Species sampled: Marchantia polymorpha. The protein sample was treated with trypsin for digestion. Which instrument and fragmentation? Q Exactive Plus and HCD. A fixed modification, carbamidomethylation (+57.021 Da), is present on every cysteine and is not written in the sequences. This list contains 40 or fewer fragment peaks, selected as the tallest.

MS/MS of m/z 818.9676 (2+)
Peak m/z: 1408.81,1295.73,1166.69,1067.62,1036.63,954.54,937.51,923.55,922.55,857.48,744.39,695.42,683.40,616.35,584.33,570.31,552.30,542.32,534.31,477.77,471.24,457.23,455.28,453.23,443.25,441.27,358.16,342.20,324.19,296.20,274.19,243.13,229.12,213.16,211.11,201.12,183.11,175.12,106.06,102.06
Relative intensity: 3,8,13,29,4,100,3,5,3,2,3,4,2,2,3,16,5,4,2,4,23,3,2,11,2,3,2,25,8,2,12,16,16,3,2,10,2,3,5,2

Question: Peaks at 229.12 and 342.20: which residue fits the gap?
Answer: Delta = 113.08; match: leucine or isoleucine (L/I) (residue mass 113.08).

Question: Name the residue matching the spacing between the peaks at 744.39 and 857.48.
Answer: gap=113.09; residue=leucine or isoleucine (L/I); residue mass=113.08

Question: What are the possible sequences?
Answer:
* EVLEVIPLQLNDVR (prob. 0.99)

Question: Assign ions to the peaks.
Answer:
y8	954.54
y9	1067.62
b3	342.20
b4	471.24
b2	229.12
b5	570.31
internal LE	243.13
y10	1166.69
y2	274.19
b4-18	453.23
a2	201.12
b3-18	324.19
y11	1295.73
b5-18	552.30
y8^2	477.77
a5	542.32
y12	1408.81
y1	175.12
internal VLEV	441.27
y8-17	937.51
y6	744.39
internal VL	213.16
y5	616.35
b2-18	211.11
y7	857.48
a4	443.25
internal LEVI	455.28
b6	683.40
y9^2	534.31
a1	102.06

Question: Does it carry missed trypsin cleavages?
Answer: The peptide contains none.

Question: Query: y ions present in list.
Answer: y1, y2, y5, y6, y7, y8, y9, y10, y11 and y12.

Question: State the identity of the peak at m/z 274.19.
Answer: The peak at m/z 274.19 comes from y2, that is, the last 2 residues (VR), charge 1+.

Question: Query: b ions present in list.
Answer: b2, b3, b4, b5 and b6.